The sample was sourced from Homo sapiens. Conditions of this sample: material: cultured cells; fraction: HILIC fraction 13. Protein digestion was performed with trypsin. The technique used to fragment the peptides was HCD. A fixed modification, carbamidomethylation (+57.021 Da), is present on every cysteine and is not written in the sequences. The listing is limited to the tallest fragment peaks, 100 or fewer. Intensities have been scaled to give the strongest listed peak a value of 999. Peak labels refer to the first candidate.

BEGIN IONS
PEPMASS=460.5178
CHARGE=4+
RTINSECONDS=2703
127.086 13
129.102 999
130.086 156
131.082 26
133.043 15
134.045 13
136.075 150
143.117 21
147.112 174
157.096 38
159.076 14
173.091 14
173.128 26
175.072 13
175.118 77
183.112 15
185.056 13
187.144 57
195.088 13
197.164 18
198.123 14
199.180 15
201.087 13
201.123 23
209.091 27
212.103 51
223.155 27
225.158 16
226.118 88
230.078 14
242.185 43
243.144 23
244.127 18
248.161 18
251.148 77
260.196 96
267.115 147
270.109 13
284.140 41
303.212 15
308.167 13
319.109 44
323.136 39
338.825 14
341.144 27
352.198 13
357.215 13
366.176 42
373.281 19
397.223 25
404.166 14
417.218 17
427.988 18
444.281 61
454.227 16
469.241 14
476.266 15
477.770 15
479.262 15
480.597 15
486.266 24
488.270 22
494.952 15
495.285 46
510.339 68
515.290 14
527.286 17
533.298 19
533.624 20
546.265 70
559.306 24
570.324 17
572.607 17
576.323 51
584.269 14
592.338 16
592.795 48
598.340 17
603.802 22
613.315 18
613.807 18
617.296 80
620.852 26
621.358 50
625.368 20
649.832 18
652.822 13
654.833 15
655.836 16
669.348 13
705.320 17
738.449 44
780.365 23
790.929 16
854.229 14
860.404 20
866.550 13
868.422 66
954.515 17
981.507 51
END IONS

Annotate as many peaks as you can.
147.112 (y1), 260.196 (y2), 373.281 (y3), 187.144 (y3^2+), 510.339 (y4), 625.368 (y5), 738.449 (y6), 866.550 (y7), 620.852 (y10^2+), 494.952 (y12^3+), 533.298 (y13^3+), 242.185 (b2), 357.215 (b3), 527.286 (b13^3+), 129.102 (y1-H2O), 130.086 (y1-NH3), 790.929 (y13-NH3^2+), 225.158 (b2-NH3), 454.227 (b4-NH3), 366.176 (internal LDH), 479.262 (internal LDHI), 486.266 (internal KDNK), 136.075 (imm(Y))

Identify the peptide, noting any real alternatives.
LKDNKPNYKLDHIIK
Confidence: firm

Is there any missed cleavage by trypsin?
2 found, after K2 and K9.

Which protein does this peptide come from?
Pescadillo homolog (PES1, O00541), residues 107 to 121.

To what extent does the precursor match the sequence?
+0.4 ppm, based on a calculated m/z of 460.5176.